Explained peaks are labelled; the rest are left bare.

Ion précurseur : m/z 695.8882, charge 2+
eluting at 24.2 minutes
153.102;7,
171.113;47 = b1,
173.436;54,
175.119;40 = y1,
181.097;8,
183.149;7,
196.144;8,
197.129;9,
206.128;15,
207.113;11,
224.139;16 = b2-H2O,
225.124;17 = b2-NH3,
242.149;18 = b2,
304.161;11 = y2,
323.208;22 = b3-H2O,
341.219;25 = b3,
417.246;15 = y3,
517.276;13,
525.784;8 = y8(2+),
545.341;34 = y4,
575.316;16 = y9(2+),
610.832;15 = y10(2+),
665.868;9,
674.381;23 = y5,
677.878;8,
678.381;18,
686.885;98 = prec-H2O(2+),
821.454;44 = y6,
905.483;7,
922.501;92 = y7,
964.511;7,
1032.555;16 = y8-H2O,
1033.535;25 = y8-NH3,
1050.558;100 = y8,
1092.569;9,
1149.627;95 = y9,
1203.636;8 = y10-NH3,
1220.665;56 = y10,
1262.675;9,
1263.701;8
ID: [+42.0106]-KAVQTFEKLER [90%]
PTMs: acetylation on the N-terminus; Elemental formula: C62H103N17O19; Share of listed intensity explained: 80%; Protein match: Polyribonucleotide nucleotidyltransferase (pnp, Q18BI4); Taxon: Clostridioides difficile; Order not fixed by the main ion series: none

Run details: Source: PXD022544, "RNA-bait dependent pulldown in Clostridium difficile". The sample was obtained from Clostridioides difficile 630. RNA-binding proteins of Clostridium difficile strain 630 were captured from cell lysate with biotinylated bait RNAs on streptavidin beads and identified by mass spectrometry. Conditions of this sample: strain: 630; material: cell lysate; extract: RNA-bait pull-down eluate (streptavidin beads). Proteolytic enzyme: trypsin. Acquired on Orbitrap Fusion with HCD.